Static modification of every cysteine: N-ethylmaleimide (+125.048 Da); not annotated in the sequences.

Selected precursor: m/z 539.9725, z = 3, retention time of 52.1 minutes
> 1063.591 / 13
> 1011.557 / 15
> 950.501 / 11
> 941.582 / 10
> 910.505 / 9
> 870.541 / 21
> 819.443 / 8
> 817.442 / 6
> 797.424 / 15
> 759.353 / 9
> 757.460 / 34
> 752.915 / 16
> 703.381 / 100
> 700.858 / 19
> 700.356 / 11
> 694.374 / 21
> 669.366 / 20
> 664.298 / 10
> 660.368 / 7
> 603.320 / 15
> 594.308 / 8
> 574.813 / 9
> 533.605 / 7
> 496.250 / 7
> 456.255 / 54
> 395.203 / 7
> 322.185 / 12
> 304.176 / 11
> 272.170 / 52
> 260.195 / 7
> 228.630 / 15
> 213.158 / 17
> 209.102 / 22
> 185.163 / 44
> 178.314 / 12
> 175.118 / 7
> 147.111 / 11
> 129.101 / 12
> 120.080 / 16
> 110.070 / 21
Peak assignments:
y1	175.118
y2	272.170
y4	456.255
y4^2+	228.630
y7	669.366
y8	797.424
y9	910.505
y10	1011.557
y11^2+	574.813
y12^2+	603.320
y14^2+	703.381
y15^2+	752.915
b2	213.158
b6^2+	304.176
b11	1063.591
y12-18^2+	594.308
y14-18^2+	694.374
a2	185.163
int(SLGH)	395.203
imm H	110.070
Shortlist: {"LVSLGHTLQGGVPSPR": "confident"}
Formula: C71H120N22O21
Monoisotopic mass: 1616.8998 Da
Share of listed intensity explained: 65%
Bond coverage: 12 of 15
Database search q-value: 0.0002
Precursor neutral mass: 1616.896 Da
Order not fixed by the main ion series: S3-L4, P13-S14

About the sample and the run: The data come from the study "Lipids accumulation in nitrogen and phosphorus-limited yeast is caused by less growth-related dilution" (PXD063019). The study's record names Yarrowia lipolytica and Rhodotorula toruloides. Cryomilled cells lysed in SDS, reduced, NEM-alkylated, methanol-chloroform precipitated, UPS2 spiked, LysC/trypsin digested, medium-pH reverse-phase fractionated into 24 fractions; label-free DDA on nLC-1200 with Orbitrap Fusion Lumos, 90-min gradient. Protease for the digest: trypsin. Fragmentation type: HCD.